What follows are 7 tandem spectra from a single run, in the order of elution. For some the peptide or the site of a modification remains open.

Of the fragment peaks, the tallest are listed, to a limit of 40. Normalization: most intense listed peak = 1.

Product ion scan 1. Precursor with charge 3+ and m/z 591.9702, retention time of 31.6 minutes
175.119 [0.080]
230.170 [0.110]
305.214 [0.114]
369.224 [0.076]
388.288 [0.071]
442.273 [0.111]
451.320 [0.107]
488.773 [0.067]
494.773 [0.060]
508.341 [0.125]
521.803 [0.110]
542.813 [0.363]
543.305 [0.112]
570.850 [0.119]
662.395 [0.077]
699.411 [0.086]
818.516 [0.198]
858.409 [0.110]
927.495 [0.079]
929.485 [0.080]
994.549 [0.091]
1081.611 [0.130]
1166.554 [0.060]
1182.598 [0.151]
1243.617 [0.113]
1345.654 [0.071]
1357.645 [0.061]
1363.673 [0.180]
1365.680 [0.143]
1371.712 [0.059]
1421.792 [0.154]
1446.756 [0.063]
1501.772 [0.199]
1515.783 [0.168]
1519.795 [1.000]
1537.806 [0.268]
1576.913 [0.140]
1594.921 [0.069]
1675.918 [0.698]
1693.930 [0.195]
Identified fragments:
* 451.320 = y1 +K(tmtpro)
* 818.516 = y4 +PNR
* 442.273 = b1 +(tmtpro)-H
* 858.409 = b5-H3PO4
* 305.214 = whole tag
Sequence: (tmtpro)-HMSES(ph)PNRK(tmtpro)
Confidence: low
Could also be: (tmtpro)-HMS(ph)ESPNRK(tmtpro) [very low]
The peaks do not settle the modification site.

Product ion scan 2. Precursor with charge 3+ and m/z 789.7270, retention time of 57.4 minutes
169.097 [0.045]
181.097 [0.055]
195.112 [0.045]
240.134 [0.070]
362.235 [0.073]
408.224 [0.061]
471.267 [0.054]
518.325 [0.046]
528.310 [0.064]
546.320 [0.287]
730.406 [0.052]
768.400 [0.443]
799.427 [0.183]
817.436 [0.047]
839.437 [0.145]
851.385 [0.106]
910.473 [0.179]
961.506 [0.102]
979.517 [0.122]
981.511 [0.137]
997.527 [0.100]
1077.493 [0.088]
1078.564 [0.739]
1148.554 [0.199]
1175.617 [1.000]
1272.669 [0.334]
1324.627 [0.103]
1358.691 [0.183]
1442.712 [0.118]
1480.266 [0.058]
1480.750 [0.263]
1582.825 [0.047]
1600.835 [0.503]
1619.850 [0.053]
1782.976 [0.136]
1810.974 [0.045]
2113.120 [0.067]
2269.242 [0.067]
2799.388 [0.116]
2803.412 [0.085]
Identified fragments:
* 471.267 = y4
* 768.400 = y7 +PAE
* 839.437 = y8 +A
* 910.473 = y9 +A
* 981.511 = y10 +A
* 1078.564 = y11 +P
* 1175.617 = y12 +P
* 1272.669 = y13 +P
* 362.235 = b1 +(tmtpro)-G
* 546.320 = b3 +PS
* 730.406 = b5 +PS
* 817.436 = b6 +S
* 528.310 = b3-H2O
* 799.427 = b6-H2O
* 997.527 = b8-H3PO4
* 1077.493 = b8-H2O
* 518.325 = a3
* 169.097 = int(PA)
* 195.112 = int(PP)
* 240.134 = int(PAA)
* 408.224 = int(PPAAA)
Sequence: (tmtpro)-GPSPSSPT(ph)PPPAAAPAEQAPR
Confidence: moderate
Could also be: (tmtpro)-GPSPSS(ph)PTPPPAAAPAEQAPR [very low]
The peaks do not settle the modification site.

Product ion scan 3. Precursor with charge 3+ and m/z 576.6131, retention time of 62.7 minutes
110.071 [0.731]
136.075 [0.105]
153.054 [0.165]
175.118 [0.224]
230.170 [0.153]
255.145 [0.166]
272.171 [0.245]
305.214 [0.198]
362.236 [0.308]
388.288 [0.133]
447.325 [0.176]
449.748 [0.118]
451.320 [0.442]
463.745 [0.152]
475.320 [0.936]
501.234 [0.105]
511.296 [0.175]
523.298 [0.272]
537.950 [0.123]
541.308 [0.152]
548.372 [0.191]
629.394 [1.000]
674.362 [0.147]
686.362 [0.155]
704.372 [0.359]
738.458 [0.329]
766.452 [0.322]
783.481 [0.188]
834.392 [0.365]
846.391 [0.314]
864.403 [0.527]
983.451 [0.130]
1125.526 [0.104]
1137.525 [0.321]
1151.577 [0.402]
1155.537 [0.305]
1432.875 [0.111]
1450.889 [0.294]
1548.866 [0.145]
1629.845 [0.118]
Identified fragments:
* 175.118 = y1 +R
* 272.171 = y2 +P
* 362.236 = b1 +(tmtpro)-G
* 475.320 = b2 +I
* 629.394 = b4 +PG
* 766.452 = b5 +H
* 463.745 = b6^2+ +C(cam)
* 255.145 = y2-NH3
* 541.308 = y5-H3PO4
* 704.372 = y6-H3PO4
* 864.403 = y7-H3PO4
* 501.234 = y8-H3PO4^2+
* 1155.537 = y10-H3PO4
* 447.325 = a2
* 738.458 = a5
* 110.071 = H immonium
* 136.075 = Y immonium
* 305.214 = whole tag
Sequence: (tmtpro)-GIPGHC(cam)YSS(ph)LPR
Confidence: low
Could also be: (tmtpro)-GIPGHC(cam)YS(ph)SLPR [low]
The peaks do not settle the modification site.

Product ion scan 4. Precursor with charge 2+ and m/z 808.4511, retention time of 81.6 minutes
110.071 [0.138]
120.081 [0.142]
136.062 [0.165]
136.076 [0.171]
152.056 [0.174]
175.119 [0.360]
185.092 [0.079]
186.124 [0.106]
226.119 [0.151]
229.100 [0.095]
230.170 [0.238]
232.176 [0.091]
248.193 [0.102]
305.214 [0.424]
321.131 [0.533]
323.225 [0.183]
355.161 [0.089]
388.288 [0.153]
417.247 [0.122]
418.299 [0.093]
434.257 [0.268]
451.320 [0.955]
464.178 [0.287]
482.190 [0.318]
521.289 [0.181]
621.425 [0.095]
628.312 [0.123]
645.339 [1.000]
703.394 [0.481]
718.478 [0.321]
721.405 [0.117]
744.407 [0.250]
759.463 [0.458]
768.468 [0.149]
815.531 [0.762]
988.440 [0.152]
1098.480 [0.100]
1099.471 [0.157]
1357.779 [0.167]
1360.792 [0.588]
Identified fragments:
* 451.320 = y1 +K(tmtpro)
* 621.425 = y3 +GL
* 718.478 = y4 +P
* 815.531 = y5 +P
* 434.257 = b1 +(tmtpro)-E
* 521.289 = b2 +S
* 703.394 = b4-H3PO4
* 759.463 = precursor-H3PO4^2+
* 305.214 = whole tag
Sequence: (tmtpro)-ESLS(ph)PPGLK(tmtpro)
Confidence: very high
Could also be: none

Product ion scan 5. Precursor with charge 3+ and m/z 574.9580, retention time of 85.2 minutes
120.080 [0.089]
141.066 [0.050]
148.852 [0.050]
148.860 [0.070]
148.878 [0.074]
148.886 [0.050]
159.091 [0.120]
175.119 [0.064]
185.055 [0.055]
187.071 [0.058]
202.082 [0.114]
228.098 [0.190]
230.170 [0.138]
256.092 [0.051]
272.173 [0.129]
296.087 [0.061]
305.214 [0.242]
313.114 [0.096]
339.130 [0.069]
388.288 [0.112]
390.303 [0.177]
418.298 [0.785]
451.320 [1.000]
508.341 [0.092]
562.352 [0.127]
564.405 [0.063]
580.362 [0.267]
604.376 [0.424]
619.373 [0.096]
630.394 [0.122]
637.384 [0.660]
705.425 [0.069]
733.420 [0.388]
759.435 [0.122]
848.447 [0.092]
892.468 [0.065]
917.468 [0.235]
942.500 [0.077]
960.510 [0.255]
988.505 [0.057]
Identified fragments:
* 451.320 = y1 +K(tmtpro)
* 580.362 = y2 +E
* 637.384 = y3 +G
* 418.298 = b1 +(tmtpro)-L
* 604.376 = b2 +W
* 733.420 = b3 +E
* 848.447 = b4 +D
* 562.352 = y2-H2O
* 619.373 = y3-H2O
* 892.468 = y6-H3PO4
* 917.468 = b5-H3PO4
* 988.505 = b6-H3PO4
* 390.303 = a1
* 705.425 = a3
* 187.071 = int(GE)
* 159.091 = W immonium
* 305.214 = whole tag
Sequence: (tmtpro)-LWEDS(ph)AGEK(tmtpro)
Confidence: very high
Could also be: none

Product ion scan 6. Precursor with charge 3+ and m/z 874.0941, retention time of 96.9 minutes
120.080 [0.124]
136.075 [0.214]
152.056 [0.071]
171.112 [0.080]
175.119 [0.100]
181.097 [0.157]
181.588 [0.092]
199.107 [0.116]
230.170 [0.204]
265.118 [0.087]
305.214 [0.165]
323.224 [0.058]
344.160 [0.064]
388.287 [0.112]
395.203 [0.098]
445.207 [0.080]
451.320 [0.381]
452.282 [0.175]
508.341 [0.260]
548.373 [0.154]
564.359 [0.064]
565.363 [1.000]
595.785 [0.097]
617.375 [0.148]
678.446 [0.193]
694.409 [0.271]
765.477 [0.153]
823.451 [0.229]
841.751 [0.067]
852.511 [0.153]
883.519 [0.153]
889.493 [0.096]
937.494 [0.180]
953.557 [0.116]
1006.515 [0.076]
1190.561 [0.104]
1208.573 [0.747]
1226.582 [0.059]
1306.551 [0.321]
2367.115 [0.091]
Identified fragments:
* 451.320 = y1 +K(tmtpro)
* 508.341 = y2 +G
* 678.446 = y4 +LG
* 765.477 = y5 +S
* 852.511 = y6 +S
* 953.557 = y7 +T
* 452.282 = b1 +(tmtpro)-F
* 565.363 = b2 +L
* 694.409 = b3 +E
* 823.451 = b4 +E
* 937.494 = b5 +N
* 1306.551 = b8 +S(ph)SD
* 1006.515 = b6-H3PO4
* 1208.573 = b8-H3PO4
* 171.112 = int(LG)
* 181.097 = int(PT-H2O)
* 199.107 = int(PT)
* 265.118 = int(TY)
* 120.080 = F immonium
* 136.075 = Y immonium
* 305.214 = whole tag
Sequence: (tmtpro)-FLEENS(ph)SDPTYTSSLGGK(tmtpro)
Confidence: low
Could also be: (tmtpro)-FLEENSS(ph)DPTYTSSLGGK(tmtpro) [very low]; (tmtpro)-FLEENSSDPT(ph)YTSSLGGK(tmtpro) [very low]
The peaks do not settle the modification site.

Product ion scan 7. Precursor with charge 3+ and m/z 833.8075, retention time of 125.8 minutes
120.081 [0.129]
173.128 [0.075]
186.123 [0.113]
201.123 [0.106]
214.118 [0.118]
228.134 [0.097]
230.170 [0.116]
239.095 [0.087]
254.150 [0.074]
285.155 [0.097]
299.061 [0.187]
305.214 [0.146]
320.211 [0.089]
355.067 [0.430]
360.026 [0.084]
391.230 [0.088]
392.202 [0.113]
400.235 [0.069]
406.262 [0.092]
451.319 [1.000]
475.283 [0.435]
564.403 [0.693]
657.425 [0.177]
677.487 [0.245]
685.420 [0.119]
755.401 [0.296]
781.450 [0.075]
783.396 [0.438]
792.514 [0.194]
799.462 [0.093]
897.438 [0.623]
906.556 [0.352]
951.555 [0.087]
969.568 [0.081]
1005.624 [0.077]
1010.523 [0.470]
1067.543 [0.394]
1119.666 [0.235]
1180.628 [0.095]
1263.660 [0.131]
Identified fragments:
* 451.319 = y1 +K(tmtpro)
* 564.403 = y2 +L
* 677.487 = y3 +L
* 792.514 = y4 +D
* 906.556 = y5 +N
* 1005.624 = y6 +V
* 1119.666 = y7 +N
* 406.262 = b1 +(tmtpro)-T
* 783.396 = b4 +S(ph)PI
* 897.438 = b5 +N
* 1010.523 = b6 +L
* 1067.543 = b7 +G
* 1180.628 = b8 +L
* 475.283 = b2-H3PO4
* 685.420 = b4-H3PO4
* 799.462 = b5-H3PO4
* 969.568 = b7-H3PO4
* 1263.660 = b9-H2O
* 755.401 = a4
* 173.128 = int(TV-CO)
* 186.123 = int(VN-CO)
* 201.123 = int(TV)
* 214.118 = int(VN)
* 228.134 = int(IN)
* 285.155 = int(NLG)
* 305.214 = whole tag
Sequence: (tmtpro)-TS(ph)PINLGLTVNVNDLLK(tmtpro)
Confidence: very high
Could also be: none

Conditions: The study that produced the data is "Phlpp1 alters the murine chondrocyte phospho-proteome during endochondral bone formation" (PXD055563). The sample was taken from Mus musculus. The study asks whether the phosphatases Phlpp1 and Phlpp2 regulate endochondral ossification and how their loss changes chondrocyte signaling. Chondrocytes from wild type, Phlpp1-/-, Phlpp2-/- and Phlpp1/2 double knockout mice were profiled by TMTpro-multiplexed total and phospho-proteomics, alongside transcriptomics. Sample details: material: chondrocytes; extract: phosphopeptide enriched (Fe-NTA); fraction: 10. For digestion, trypsin was used. For these measurements the instrument was Orbitrap Fusion Lumos.